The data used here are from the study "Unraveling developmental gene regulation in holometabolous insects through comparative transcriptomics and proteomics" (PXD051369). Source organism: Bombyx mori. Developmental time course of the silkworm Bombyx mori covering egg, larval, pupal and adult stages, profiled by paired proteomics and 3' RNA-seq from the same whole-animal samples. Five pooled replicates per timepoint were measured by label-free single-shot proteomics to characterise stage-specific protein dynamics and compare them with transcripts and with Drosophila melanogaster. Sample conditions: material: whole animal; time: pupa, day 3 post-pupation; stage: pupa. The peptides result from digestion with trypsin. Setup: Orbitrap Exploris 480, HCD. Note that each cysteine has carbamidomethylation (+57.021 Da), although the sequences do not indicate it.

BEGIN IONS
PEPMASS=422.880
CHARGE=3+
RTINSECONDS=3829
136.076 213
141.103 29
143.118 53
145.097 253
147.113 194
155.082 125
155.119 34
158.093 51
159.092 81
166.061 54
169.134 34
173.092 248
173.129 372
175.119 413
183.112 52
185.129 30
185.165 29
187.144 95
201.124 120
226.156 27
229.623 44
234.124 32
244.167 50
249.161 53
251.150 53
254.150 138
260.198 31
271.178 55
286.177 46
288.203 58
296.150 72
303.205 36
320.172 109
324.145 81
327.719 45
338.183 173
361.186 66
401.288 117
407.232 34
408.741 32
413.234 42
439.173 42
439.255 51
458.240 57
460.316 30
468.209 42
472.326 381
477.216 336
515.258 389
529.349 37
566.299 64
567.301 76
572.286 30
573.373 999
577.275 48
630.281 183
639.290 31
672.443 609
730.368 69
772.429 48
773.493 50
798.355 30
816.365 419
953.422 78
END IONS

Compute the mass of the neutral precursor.
The expression (m/z − 1.00728) × 3 evaluates to 1265.618 Da.

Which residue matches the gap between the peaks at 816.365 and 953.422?
The interval measures 137.057 and matches histidine (H), residue mass 137.059.

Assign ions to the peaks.
y1 +R at 175.119, y3 +AD at 361.186, y4 +P at 458.240, y4 2+ at 229.623, y5 +G at 515.258, y6 +D at 630.281, y7 +W at 816.365, y8 +H at 953.422, y8 2+ at 477.216, y10 2+ +SI at 577.275, b2 +IS at 201.124, y1-NH3 at 158.093, y7-H2O at 798.355, y8-H2O 2+ at 468.209, b2-H2O at 183.112, a2 at 173.129, internal SIH-H2O at 320.172, internal SIH at 338.183, internal HWD at 439.173, imm W at 159.092

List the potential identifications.
ISIHWDGPADR (confidence 99%)
Further peaks fit a co-eluting peptide: ATVTALLR (2+, m/z 422.77): b2 at 173.092, y2 at 288.203, y3 at 401.288, y4 at 472.326, y5 at 573.373, y6 at 672.443, y7 at 773.493